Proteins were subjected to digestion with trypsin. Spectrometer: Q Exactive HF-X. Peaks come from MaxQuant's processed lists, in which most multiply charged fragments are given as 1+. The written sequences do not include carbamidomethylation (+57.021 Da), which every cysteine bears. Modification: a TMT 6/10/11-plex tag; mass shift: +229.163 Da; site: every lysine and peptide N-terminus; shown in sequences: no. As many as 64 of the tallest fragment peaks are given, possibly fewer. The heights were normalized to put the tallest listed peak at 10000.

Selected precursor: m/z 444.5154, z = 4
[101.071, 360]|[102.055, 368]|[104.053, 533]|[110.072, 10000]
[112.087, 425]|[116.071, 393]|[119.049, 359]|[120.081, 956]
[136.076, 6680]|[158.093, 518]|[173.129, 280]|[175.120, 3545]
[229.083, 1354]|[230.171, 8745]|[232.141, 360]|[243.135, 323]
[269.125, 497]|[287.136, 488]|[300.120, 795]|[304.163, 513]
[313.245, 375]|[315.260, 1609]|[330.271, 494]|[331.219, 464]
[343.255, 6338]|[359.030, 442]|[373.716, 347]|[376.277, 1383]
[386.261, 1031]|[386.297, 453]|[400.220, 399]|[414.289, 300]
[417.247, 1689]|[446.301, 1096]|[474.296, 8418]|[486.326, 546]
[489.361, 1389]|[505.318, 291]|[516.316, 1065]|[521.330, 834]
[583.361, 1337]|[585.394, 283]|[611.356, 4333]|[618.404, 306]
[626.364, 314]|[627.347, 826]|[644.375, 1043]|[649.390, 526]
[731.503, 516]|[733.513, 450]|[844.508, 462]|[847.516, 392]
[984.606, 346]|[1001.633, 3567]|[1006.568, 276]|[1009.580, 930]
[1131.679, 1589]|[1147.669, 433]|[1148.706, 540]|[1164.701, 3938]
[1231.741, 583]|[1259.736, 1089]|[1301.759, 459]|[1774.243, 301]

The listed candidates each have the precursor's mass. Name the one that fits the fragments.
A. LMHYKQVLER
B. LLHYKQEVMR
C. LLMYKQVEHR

The answer is A.

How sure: 99%
Labelled peaks: 101.071 (immonium Q) | 102.055 (immonium E) | 104.053 (immonium M) | 110.072 (immonium H) | 112.087 (immonium R-NH3) | 136.076 (immonium Y) | 158.093 (y1-NH3) | 175.120 (y1) | 230.171 (intact tag) | 243.135 (internal-LE) | 287.136 (y2-NH3) | 304.163 (y2) | 315.260 (a1) | 343.255 (b1) | 400.220 (y3-NH3) | 417.247 (y3) | 446.301 (a2) | 474.296 (b2) | 486.326 (internal-KQ) | 516.316 (y4) | 521.330 (internal-YK) | 583.361 (a3) | 585.394 (internal-KQV) | 611.356 (b3) | 626.364 (y5-H2O) | 627.347 (y5-NH3) | 644.375 (y5) | 649.390 (internal-YKQ) | 984.606 (y6-NH3) | 1001.633 (y6) | 1131.679 (b5) | 1147.669 (y7-NH3) | 1164.701 (y7) | 1231.741 (a6) | 1259.736 (b6) | 1301.759 (y8)